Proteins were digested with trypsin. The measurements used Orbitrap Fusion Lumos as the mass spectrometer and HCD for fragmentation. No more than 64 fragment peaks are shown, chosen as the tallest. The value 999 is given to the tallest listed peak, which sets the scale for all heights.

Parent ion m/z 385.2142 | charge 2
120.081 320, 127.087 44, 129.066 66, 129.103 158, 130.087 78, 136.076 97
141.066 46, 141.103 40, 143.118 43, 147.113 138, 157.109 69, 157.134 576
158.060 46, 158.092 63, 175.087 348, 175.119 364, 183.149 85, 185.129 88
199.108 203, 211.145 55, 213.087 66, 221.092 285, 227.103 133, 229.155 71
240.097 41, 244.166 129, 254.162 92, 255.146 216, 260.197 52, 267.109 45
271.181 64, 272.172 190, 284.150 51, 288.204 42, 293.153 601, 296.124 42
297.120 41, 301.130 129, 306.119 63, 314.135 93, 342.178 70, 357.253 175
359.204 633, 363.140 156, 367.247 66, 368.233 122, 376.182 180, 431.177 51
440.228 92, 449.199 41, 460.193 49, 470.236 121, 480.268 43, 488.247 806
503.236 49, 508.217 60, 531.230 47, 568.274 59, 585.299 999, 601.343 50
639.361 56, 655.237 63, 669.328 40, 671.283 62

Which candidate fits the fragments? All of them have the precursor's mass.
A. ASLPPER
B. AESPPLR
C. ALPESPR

C - ALPESPR. Matched b and y fragment ions: 1 for A, 2 for B and 7 for C.

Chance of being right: 98%
Peak labels: 157.109 [y1-H2O], 157.134 [a2], 158.092 [y1-NH3], 175.119 [y1], 183.149 [int. LP-CO], 185.129 [b2], 199.108 [int. PE-CO], 211.145 [int. LP], 227.103 [int. PE], 254.162 [y2-H2O], 255.146 [y2-NH3], 272.172 [y2], 284.150 [y5-H2O++], 293.153 [y5++], 296.124 [int. PES-H2O], 314.135 [int. PES], 342.178 [y3-NH3], 359.204 [y3], 470.236 [y4-H2O], 488.247 [y4], 568.274 [y5-NH3], 585.299 [y5]